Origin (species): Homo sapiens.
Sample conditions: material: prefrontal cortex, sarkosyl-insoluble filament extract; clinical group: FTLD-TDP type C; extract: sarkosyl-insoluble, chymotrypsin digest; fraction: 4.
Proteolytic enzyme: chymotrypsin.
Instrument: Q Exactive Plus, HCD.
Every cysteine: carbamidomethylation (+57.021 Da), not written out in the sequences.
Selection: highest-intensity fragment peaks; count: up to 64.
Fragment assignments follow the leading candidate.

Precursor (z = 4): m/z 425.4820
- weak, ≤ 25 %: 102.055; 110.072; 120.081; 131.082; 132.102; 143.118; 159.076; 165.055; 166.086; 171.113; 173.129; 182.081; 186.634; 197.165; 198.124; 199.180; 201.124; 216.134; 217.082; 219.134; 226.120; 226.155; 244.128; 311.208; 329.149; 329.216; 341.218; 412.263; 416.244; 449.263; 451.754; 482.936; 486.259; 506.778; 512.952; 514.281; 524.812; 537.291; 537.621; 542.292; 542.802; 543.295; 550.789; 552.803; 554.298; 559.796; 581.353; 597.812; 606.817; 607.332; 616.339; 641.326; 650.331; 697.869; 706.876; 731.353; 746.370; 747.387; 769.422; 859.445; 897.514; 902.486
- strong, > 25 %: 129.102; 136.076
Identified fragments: 182.08 y1 +Y, 329.15 y2 +F, 554.30 y4 +PK, 769.42 y6 +SK, 897.51 y7 +K, 449.26 y7++, 506.78 y8++ +D, 542.29 y9++ +A, 606.82 y10++ +E, 650.33 y11++ +S, 706.88 y12++ +I, 514.28 y13+++ +K, 543.30 y14+++ +S, 159.08 b2 +AS, 597.81 y10-H2O++, 641.33 y11-H2O++, 697.87 y12-H2O++, 131.08 a2, 311.21 internal SKI-H2O, 329.22 internal SKI, 102.06 Imm-E, 120.08 Imm-F, 136.08 Imm-Y
ID: ASKISEADKSKPKFY
Chance of being right: 99%
Mods: none
Bonds covered: 12 of 14
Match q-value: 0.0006
Species: Homo sapiens
Observed mass: 1697.899 Da